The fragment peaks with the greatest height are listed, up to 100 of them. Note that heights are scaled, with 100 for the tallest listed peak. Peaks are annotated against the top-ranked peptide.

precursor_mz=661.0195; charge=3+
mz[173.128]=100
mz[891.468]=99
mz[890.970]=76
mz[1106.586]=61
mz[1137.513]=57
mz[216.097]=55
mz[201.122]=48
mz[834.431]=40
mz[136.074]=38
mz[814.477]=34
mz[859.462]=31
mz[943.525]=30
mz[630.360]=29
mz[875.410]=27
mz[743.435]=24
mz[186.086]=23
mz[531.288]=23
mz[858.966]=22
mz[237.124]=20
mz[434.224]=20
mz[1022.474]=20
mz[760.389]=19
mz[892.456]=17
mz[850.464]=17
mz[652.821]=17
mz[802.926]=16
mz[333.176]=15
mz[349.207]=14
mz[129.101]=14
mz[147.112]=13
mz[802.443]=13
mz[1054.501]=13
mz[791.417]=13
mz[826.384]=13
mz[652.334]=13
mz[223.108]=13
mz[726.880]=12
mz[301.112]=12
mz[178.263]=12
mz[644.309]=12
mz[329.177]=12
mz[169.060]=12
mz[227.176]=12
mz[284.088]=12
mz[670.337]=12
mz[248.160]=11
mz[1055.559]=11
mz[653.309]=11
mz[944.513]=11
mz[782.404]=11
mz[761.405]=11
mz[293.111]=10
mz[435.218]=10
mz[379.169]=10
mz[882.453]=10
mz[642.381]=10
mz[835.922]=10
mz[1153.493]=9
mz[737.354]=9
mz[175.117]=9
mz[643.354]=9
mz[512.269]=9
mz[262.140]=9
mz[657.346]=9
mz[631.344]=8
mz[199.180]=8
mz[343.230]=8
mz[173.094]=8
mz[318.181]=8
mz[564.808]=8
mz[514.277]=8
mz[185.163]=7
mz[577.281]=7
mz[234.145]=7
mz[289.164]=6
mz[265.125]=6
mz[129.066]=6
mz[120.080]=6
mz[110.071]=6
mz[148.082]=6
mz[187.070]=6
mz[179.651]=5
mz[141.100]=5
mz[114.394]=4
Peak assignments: 120.080 is immonium F, 129.101 is y1-18, 147.112 is y1, 173.128 is a2, 201.122 is b2, 512.269 is b5-17, 642.381 is b6, 670.337 is y11(2+), 726.880 is y12(2+), 782.404 is y13-17(2+), 834.431 is y14(2+), 858.966 is y15-64(2+), 859.462 is y15-64(2+) isotope, 882.453 is y15-17(2+), 890.970 is y15(2+), 891.468 is y15(2+) isotope
Sequences that fit: {"TVLSQIFNEKDKNM[+15.9949]AVK": "probable"}
Formula: C86H145N23O28S
Theoretical neutral mass: 1980.0350 Da
Cleavages seen: 5 of 16
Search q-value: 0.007
Precursor neutral mass: 1980.037 Da
Stretches of unproven order: T1-V2, S4-Q5, F7-V16

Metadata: The proteins were cleaved with trypsin. Ions fragmented via HCD.